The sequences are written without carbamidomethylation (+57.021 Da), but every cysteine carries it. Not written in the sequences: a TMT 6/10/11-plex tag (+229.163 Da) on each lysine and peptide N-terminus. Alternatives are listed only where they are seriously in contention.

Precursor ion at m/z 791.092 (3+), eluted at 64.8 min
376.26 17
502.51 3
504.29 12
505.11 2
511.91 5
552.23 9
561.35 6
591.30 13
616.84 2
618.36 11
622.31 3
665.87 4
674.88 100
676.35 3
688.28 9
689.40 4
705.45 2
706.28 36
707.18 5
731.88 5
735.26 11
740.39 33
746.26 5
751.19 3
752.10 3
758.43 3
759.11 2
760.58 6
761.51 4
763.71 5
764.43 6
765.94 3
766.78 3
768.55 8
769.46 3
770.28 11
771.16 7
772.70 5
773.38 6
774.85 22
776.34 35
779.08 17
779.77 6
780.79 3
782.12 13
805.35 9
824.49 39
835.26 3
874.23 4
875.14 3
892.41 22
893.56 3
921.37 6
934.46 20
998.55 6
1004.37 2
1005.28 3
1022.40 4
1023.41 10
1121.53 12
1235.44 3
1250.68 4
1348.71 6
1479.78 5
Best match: QYTIGETVNLMSVDSQK
Chance of being right: 99%
Molecular formula: C97[13C]8H173N23[15N]2O34S; Calculated monoisotopic mass: 2370.2507 Da; Intensity explained: 69%; Order not shown by the fragments: Q1-T3, G5-E6
Interpreted peaks:
376.26 17 y1
502.51 3 unknown
504.29 12 y2
505.11 2 y2 M+1
511.91 5 unknown
552.23 9 b8-H2O²⁺
561.35 6 b8²⁺
591.30 13 y3
616.84 2 unknown
618.36 11 b9²⁺
622.31 3 b3
665.87 4 unknown
674.88 100 b10²⁺
676.35 3 unknown
688.28 9 y4-H2O
689.40 4 y4-H2O M+1
705.45 2 unknown
706.28 36 y4
707.18 5 y4 M+1
731.88 5 unknown
735.26 11 b4
740.39 33 b11²⁺
746.26 5 unknown
751.19 3 unknown
752.10 3 unknown
758.43 3 unknown
759.11 2 unknown
760.58 6 unknown
761.51 4 unknown
763.71 5 unknown
764.43 6 unknown
765.94 3 unknown
766.78 3 unknown
768.55 8 unknown
769.46 3 unknown
770.28 11 unknown
771.16 7 unknown
772.70 5 unknown
773.38 6 unknown
774.85 22 b12-H2O²⁺
776.34 35 unknown
779.08 17 unknown
779.77 6 unknown
780.79 3 unknown
782.12 13 unknown
805.35 9 y5
824.49 39 b13-H2O²⁺
835.26 3 unknown
874.23 4 unknown
875.14 3 unknown
892.41 22 y6
893.56 3 y6 M+1
921.37 6 b6
934.46 20 b15²⁺
998.55 6 unknown
1004.37 2 b7-H2O
1005.28 3 unknown
1022.40 4 b7
1023.41 10 y7
1121.53 12 b8
1235.44 3 b9
1250.68 4 y9
1348.71 6 b10
1479.78 5 b11

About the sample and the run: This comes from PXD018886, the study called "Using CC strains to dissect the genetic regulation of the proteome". The sample was obtained from Mus musculus. Recorded for this sample: material: liver; strain: Collaborative Cross inbred strains (mixed); mixed: 10 Collaborative Cross mice of both sexes plus pooled reference channel. Proteins were digested with trypsin. Fragmentation: CID; instrument: Orbitrap Fusion Lumos. Low-resolution MS/MS; allow 0.5 m/z on fragment masses.